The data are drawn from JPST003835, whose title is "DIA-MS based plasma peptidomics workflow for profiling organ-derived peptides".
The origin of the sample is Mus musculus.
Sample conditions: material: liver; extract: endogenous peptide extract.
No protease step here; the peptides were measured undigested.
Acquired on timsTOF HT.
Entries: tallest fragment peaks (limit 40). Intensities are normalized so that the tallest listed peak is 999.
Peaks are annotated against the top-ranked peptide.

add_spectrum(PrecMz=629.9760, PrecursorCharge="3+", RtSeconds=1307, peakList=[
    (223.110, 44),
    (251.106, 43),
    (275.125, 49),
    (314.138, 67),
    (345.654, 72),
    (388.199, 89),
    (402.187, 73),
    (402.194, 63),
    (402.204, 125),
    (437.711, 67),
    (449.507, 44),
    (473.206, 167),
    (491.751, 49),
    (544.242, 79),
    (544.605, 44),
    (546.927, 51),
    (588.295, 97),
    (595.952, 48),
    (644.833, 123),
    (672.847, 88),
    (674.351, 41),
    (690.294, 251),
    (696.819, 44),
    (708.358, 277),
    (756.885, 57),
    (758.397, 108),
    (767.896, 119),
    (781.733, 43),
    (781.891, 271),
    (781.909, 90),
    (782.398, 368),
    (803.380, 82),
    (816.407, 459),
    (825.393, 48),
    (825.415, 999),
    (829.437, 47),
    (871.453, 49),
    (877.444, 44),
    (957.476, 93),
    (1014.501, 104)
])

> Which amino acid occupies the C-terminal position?
Glycine, i.e. G.

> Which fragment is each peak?
b16 2+: 825.415
b16-H2O 2+: 816.407
b15 2+ isotope: 782.398
b14 2+: 708.358
b15 2+: 781.891
b6: 690.294
y4: 473.206
y10: 1014.501
y9: 957.476
b13 2+: 672.847
b7: 803.380
y5: 544.242
b6 2+: 345.654
b8 2+: 437.711
b7 2+: 402.194
b2: 275.125

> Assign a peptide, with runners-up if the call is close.
HHSAQELAGSRIGAFSYG
Chance of being right: 99%

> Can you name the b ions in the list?
b2, b6, b7, b8, b13, b14, b15 and b16.

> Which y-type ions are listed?
y4, y5, y9 and y10.